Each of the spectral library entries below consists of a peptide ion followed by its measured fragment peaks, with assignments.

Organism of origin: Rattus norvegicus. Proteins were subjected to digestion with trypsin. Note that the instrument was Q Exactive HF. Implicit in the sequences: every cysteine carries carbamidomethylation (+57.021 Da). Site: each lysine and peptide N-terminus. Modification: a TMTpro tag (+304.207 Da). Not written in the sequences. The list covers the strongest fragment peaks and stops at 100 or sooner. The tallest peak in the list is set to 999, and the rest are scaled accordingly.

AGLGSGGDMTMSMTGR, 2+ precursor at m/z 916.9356
1832.858[999] "p",
1675.732[669],
1671.718[593],
1831.985[297],
914.388[265] "y8",
1457.618[139] "y15",
1287.513[124] "y13",
1210.668[111],
1657.704[108],
376.251[88] "b1",
919.479[83] "b8",
175.119[80] "y1",
1654.693[79],
433.273[73] "b2",
546.357[73] "b3",
305.214[52] "whole tag",
1815.962[47],
1143.458[47] "y11",
230.170[46],
138.055[45],
907.927[43] "p-H2O^2",
1631.706[42],
1528.653[41],
1600.690[41],
1230.491[41] "y12",
1700.709[38],
1603.698[36],
348.256[36] "a1",
1400.595[36] "y14",
1788.833[33],
518.362[33] "a3",
323.225[32],
1627.698[31],
1703.727[31],
1813.970[28],
233.180[28],
783.348[28] "y7",
1050.521[28] "b9",
622.319[26],
690.410[25] "b5",
603.378[25] "b4",
682.300[23] "y6",
1151.567[23] "b10",
551.260[22] "y5",
771.451[20],
204.086[19],
1640.705[18],
316.161[18] "y3-NH3",
1173.558[18],
451.320[17],
1325.693[17],
158.092[17] "y1-NH3",
1771.944[16],
1086.434[15] "y10",
529.236[15],
1282.605[14] "b11",
112.087[14] "R-NH3 immonium",
567.282[14],
498.340[14],
333.188[14] "y3",
1713.959[13],
232.177[13],
1102.520[13],
1369.638[13] "b12",
1399.725[13],
576.289[13],
1286.643[13],
1613.690[12],
1029.418[12] "y9",
1636.690[12],
1193.640[12],
464.228[12] "y4",
547.246[12],
662.273[11],
2587.320[11],
659.440[11],
232.140[11] "y2",
804.454[10] "b7",
747.430[10] "b6",
1585.676[10]
Confidence in the match: very high, 99%

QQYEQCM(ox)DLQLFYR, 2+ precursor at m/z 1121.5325
2178.059[999],
839.476[379] "y6",
2017.923[321],
2021.936[267],
2242.057[194] "p",
433.272[161] "b1",
2161.036[135],
2093.007[128],
724.392[120] "b3",
853.437[119] "b4",
561.331[103] "b2",
981.495[95] "b5",
1454.672[91] "y11-CH4SO",
1617.736[88] "y12-CH4SO",
1325.630[86] "y10-CH4SO",
1339.590[84] "b8-CH4SO",
780.403[82],
1745.794[75] "y13-CH4SO",
175.119[67] "y1",
1011.525[61],
2000.899[59],
1197.571[59] "y9-CH4SO",
954.503[57] "y7",
2061.035[51],
2225.038[49],
1141.525[48] "b6",
405.278[42] "a1",
2227.038[42],
696.400[41] "a3",
2004.912[41],
598.334[41] "y4",
2242.252[40],
485.250[40] "y3",
230.170[40],
305.214[39] "whole tag",
2081.909[37],
1728.773[37],
1403.588[35] "b8",
2085.928[34],
233.180[32],
321.156[28] "y2-NH3",
1308.609[28],
1948.894[27],
338.182[26] "y2",
1518.672[25] "y11",
1082.488[25],
533.337[24] "a2",
1580.728[24] "b10-CH4SO",
138.055[21],
825.441[20] "a4",
1037.541[20] "y8-CH4SO",
468.224[20] "y3-NH3",
2049.928[18] "b13-H2O",
1389.628[18] "y10",
1873.854[17],
2068.905[17],
908.500[17],
2045.925[16],
1693.817[16] "b11-CH4SO",
1945.886[16],
937.480[15] "y7-NH3",
1285.580[14],
1681.730[14] "y12",
2063.991[14],
1224.563[13] "b7-CH4SO",
2106.039[13],
136.076[13] "Y immonium",
1436.657[13],
1261.566[12] "y9",
1038.511[12],
1900.892[12],
1322.562[12],
1932.868[11],
1037.995[11],
158.092[11] "y1-NH3",
1936.886[11],
737.515[11],
1904.896[11] "b12",
232.176[10]
Confidence in the match: very high, 99%

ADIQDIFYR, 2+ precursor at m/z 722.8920
1287.650[999],
1283.637[919],
1444.775[753] "p",
598.334[440] "y4",
954.504[385] "y7",
847.447[344] "b5",
1270.627[180],
175.119[155] "y1",
491.278[145] "b2",
1313.639[143],
1266.613[142],
960.532[71] "b6",
120.081[69] "F immonium",
321.155[67] "y2-NH3",
1069.531[62] "y8",
604.362[58] "b3",
136.076[57] "Y immonium",
1215.613[52],
1212.602[52],
451.320[43],
713.362[43] "y5",
485.251[43] "y3",
305.214[40] "whole tag",
576.367[39] "a3",
230.170[38],
110.071[38],
1107.602[38] "b7",
468.224[36] "y3-NH3",
357.177[35] "int. DIQ",
376.251[35] "b1",
841.420[33] "y6",
233.180[33],
338.182[31] "y2",
1140.567[31],
732.420[29] "b4",
803.493[28],
244.093[28],
283.144[26],
158.092[26] "y1-NH3",
675.436[26],
1052.504[22] "y8-NH3",
323.225[21],
687.311[20],
206.092[19],
696.333[18] "y5-NH3",
348.256[18] "a1",
472.203[16] "int. DIQD",
1197.589[14],
691.325[13],
201.123[13],
418.296[12],
261.160[12],
1023.668[11],
803.406[11],
932.536[11] "a6",
366.714[11],
846.449[11],
232.177[11],
288.203[11],
338.221[11],
581.306[11] "y4-NH3",
388.288[11],
112.087[10] "R-NH3 immonium"
Confidence in the match: very high, 99%

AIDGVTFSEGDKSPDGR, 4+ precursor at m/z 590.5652
661.383[999] "b4",
1351.676[750] "y10",
120.081[511] "F immonium",
232.140[406] "y2",
760.452[382] "b5",
604.362[369] "b3",
1191.542[359],
1599.792[354] "y12",
1135.601[352] "y8",
1498.745[349] "y11",
843.489[292] "b6-H2O",
376.251[290] "b1",
489.335[236] "b2",
861.499[228] "b6",
1264.644[219] "y9",
221.128[214] "int. TF-CO",
963.554[194] "y6",
732.460[154] "a5",
1986.219[153],
451.320[138],
1341.619[133],
1442.668[128],
444.220[101] "y4",
1338.609[99],
1438.655[97],
665.415[95],
1530.981[90],
1772.126[83],
531.252[82] "y5",
305.214[78] "whole tag",
803.419[76],
552.366[70],
216.098[65],
975.467[62],
1104.508[58],
714.446[57],
388.288[56],
1120.545[56],
1644.065[55],
348.256[54] "a1",
1826.083[54],
778.500[53],
979.480[51],
1333.664[49] "y10-H2O",
1078.580[48] "y7",
550.388[47],
230.170[46],
159.092[46],
1270.864[46],
1581.782[42] "y12-H2O",
249.123[42] "int. TF",
1829.094[41],
1246.635[40] "y9-H2O",
481.784[37],
807.431[36],
1108.526[36],
904.470[35],
318.145[32],
1480.733[32] "y11-H2O",
1267.612[32],
1421.641[31],
233.180[30],
175.119[30] "y1",
660.381[29],
1368.656[28],
226.118[27],
1023.666[27],
821.431[27],
825.477[26],
201.123[26] "int. VT",
817.468[25],
1221.538[25],
427.193[25] "y4-NH3",
461.340[25] "a2",
207.113[24] "int. FS-CO",
964.579[24],
742.440[23] "b5-H2O",
402.177[23],
189.087[23] "int. SE-CO",
1361.660[22],
217.082[22] "int. SE",
240.134[22],
908.464[22],
1019.652[22],
978.476[22],
1173.515[21],
272.175[21],
229.118[21] "int. ID",
692.389[21] "int. GDKS",
235.108[20] "int. FS",
506.361[20],
222.613[20] "y4^2",
215.114[20] "y2-NH3",
1320.589[18],
918.444[18],
203.118[18],
347.167[17] "y3",
806.428[17],
802.418[17],
1871.193[17]
Confidence in the match: very high, 99%